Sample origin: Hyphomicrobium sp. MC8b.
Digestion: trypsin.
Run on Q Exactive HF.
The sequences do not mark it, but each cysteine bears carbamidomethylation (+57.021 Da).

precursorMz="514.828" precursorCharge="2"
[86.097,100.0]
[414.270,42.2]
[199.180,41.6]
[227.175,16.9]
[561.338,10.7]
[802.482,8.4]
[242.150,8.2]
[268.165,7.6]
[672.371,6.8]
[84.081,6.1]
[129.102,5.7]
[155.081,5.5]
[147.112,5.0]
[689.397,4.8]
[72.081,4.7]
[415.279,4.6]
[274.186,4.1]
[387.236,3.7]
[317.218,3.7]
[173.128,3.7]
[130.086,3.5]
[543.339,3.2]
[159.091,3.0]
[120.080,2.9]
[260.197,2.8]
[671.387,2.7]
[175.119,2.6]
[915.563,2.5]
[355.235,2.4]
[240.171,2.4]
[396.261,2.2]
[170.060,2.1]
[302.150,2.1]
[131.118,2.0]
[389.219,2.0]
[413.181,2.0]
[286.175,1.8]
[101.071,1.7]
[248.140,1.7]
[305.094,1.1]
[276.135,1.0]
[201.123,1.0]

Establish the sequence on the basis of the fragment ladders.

Precursor neutral mass is 1027.641 Da (m/z 514.828, charge state 2+).

Starting from water plus a proton (19.018), the y series reads from the C-terminus:
y1 147.112: +128.094 = K
y2 260.197: +113.085 = L/I
y3 317.218: +57.021 = G
y4 414.270: +97.052 = P
y5 561.338: +147.068 = F
y6 689.397: +128.059 = Q
y7 802.482: +113.085 = L/I
y8 915.563: +113.081 = L/I
Between the last y ion and the whole peptide (MH+): 113.09 = L/I

Calculated mass 1027.643 Da; matched peptide ILIQFPGLK. Caveat: nothing in these steps tells L from I.

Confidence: 0.99
Peak assignments: y1 147.112 | y2 260.197 | y3 317.218 | y4 414.270 | y5 561.338 | y6 689.397 | y7 802.482 | y8 915.563 | b2 227.175 | y1-H2O 129.102 | y1-NH3 130.086 | y4-H2O 396.261 | y6-NH3 672.371 | a2 199.180 | int(PG) 155.081 | int(IQ) 242.150 | int(QF-CO) 248.140 | int(PGL) 268.165 | int(QF) 276.135 | int(FPG) 302.150 | int(LIQ) 355.235 | int(IQF) 389.219 | imm. K-NH3 84.081 | imm. L/I 86.097 | imm. Q 101.071 | imm. F 120.080